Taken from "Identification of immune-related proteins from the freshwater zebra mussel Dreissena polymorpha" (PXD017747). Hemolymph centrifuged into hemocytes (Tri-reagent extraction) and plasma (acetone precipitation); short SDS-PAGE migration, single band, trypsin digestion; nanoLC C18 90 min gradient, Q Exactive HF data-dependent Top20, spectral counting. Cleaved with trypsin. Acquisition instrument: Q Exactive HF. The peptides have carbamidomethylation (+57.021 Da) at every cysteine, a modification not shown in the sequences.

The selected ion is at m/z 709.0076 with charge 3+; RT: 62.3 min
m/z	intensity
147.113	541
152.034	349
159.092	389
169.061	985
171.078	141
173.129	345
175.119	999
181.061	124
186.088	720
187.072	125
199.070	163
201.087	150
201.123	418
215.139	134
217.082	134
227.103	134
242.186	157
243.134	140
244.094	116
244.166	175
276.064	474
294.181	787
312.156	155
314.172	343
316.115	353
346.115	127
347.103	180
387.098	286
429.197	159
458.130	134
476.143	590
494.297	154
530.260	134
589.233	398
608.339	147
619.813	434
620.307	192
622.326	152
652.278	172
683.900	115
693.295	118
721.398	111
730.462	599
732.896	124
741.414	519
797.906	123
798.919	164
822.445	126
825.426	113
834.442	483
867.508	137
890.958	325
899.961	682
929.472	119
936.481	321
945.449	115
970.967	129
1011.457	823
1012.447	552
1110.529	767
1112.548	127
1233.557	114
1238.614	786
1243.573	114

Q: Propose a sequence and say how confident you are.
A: GQCDAELIKVCNENSLFK (0.99)

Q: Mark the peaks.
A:
* 169.061 = b2-NH3
* 1011.457 = y8
* 294.181 = y2
* 1238.614 = y10
* 1110.529 = y9
* 186.088 = b2
* 476.143 = internal CDAE
* 147.113 = y1
* 619.813 = y10^2+
* 316.115 = internal DAE
* 314.172 = internal AEL
* 347.103 = internal CDA
* 429.197 = internal DAEL
* 494.297 = y4
* 608.339 = y5
* 346.115 = b3
* 732.896 = y12^2+